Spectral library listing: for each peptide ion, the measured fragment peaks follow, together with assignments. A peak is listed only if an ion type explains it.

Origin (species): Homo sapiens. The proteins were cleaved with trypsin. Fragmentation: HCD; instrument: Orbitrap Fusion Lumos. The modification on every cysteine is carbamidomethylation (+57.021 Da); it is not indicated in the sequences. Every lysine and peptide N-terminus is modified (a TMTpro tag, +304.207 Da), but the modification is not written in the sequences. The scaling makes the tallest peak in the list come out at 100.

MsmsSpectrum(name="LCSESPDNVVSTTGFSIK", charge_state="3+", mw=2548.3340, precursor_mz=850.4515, mass_to_charge=[120.081,305.215,327.130,418.299,451.320,564.404,651.436,794.404,798.505,855.526,881.436,956.572,1144.651,1145.659,1207.559,1306.624,1307.628,1405.694], y=[12.0,15.7,31.3,29.7,100.0,25.6,53.2,34.4,14.3,30.2,65.5,8.3,10.0,11.7,13.4,14.1,14.7,8.4], assignment=["immonium F","cleaved tag","int(PDN)","b1+","y1+","y2+","y3+","b4+","y4+","y5+","b5+","y6+","y8+","y8+ isotope","b8+","b9+","b9+ isotope","b10+"])
Match probability: 99%

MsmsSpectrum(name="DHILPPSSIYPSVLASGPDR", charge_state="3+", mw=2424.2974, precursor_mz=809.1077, mass_to_charge=[110.071,136.076,175.119,185.092,279.154,282.145,305.214,335.696,369.177,392.238,420.241,440.764,444.220,482.261,499.767,529.305,531.252,557.300,567.317,602.289,623.861,642.390,645.324,670.385,715.373,755.473,783.469,814.442,821.926,901.474,998.526,1161.589,1274.674,1361.704,1448.738,1545.790,1642.842], y=[5.7,13.3,10.7,3.8,15.5,6.9,8.1,13.1,13.1,8.7,16.2,5.8,5.6,9.8,3.6,4.8,6.3,55.8,7.2,9.2,4.4,12.8,10.3,51.8,11.5,8.2,96.1,4.8,57.8,11.6,100.0,42.2,10.1,7.7,12.0,23.7,17.9], assignment=["immonium H","immonium Y","y1+","int(PS)","b2++","int(PPS)","cleaved tag","b3++","int(PPSS)","b4++","b1+","b5++","y4+","int(PPSSI)","y10++","a2+","y5+","b2+","b8-H2O++","y6+","b9-H2O++","a3+","int(PPSSIY)","b3+","y7+","a4+","b4+","y8+","y16++","y9+","y10+","y11+","y12+","y13+","y14+","y15+","y16+"])
Match probability: 99%